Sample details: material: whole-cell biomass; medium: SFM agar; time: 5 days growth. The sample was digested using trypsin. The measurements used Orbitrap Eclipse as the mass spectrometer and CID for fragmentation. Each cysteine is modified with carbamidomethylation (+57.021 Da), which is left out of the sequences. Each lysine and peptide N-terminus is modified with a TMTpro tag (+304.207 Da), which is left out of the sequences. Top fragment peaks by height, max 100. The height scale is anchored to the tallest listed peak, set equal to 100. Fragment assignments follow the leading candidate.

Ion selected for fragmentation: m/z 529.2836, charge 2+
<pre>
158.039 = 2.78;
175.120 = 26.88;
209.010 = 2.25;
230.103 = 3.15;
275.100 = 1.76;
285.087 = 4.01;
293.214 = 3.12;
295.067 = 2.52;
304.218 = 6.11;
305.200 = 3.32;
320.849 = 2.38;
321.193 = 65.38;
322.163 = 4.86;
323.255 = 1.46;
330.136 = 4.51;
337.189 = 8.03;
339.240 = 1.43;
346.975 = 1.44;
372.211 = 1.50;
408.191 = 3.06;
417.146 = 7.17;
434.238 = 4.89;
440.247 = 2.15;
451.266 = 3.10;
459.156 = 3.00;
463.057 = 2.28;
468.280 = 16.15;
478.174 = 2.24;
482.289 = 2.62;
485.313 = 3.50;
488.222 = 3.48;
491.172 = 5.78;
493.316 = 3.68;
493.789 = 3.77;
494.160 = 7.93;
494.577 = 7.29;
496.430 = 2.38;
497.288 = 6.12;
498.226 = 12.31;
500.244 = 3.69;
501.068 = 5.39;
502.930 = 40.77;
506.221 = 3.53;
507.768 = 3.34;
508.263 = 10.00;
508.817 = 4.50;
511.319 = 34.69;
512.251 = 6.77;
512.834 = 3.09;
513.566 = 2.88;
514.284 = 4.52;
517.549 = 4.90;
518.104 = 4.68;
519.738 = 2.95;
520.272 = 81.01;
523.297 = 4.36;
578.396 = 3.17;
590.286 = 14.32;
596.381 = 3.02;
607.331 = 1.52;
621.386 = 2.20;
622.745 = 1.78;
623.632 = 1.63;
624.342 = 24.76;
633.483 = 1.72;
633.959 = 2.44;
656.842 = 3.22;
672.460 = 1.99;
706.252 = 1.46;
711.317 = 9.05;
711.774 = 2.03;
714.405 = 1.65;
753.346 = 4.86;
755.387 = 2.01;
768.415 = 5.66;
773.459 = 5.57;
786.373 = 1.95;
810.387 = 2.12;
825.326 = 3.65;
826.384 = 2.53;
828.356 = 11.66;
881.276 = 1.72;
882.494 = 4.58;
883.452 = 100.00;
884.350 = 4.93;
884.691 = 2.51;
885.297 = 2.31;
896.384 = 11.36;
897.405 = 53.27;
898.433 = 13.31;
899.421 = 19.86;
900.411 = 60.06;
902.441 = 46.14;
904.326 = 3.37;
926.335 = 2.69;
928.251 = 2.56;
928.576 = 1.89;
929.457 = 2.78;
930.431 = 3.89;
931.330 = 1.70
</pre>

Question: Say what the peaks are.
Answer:
883.452 → b6
175.120 → y1
468.280 → b1
590.286 → y6
596.381 → a3

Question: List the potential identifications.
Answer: YGVSGDR, highly likely

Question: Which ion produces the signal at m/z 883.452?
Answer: That's b6 at m/z 883.452, in other words the first 6 residues (YGVSGD), charge 1+.

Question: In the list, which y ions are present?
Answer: y1 and y6.

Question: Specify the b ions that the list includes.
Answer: b1 and b6.

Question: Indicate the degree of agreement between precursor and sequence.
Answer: Computed m/z 529.2835, giving +0.2 ppm error.